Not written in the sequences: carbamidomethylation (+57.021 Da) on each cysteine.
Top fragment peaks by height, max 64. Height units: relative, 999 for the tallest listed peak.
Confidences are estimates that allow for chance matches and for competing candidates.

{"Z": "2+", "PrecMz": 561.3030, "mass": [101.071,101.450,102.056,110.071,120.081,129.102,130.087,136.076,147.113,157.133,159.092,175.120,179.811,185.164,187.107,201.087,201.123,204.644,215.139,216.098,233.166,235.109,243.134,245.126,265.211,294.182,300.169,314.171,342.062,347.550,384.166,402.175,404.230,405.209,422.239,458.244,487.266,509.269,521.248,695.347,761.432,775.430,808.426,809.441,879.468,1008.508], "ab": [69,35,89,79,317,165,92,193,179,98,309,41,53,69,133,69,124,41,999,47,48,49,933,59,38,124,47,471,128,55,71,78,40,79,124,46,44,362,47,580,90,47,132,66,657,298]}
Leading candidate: IEAIWSQFK [99%]
PTMs: none
Elemental formula: C54H80N12O14
Monoisotopic mass: 1120.5917 Da
Error: -0.2 ppm
Bonds covered: 8 of 8
Residues the ladder does not order: none
Matched peaks: {"101.071": "Imm-Q", "102.056": "Imm-E", "120.081": "Imm-F", "129.102": "y1-18", "130.087": "y1-17", "147.113": "y1", "159.092": "Imm-W", "201.087": "internal-EA", "215.139": "a2", "216.098": "internal-SQ", "243.134": "b2", "294.182": "y2", "300.169": "internal-IW", "314.171": "b3", "384.166": "internal-WSQ-18", "402.175": "internal-WSQ", "404.230": "y3-18", "405.209": "y3-17", "422.239": "y3", "509.269": "y4", "695.347": "y5", "808.426": "y6", "879.468": "y7", "1008.508": "y8"}

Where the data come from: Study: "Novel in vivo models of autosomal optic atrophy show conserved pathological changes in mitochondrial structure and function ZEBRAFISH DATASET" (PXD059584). Material from Danio rerio was analysed. Experimental condition: material: larval heads. Proteins were subjected to digestion with trypsin. The measurements were made on Q Exactive. Fragment peaks have been charge-reduced to 1+ wherever their charge could be determined.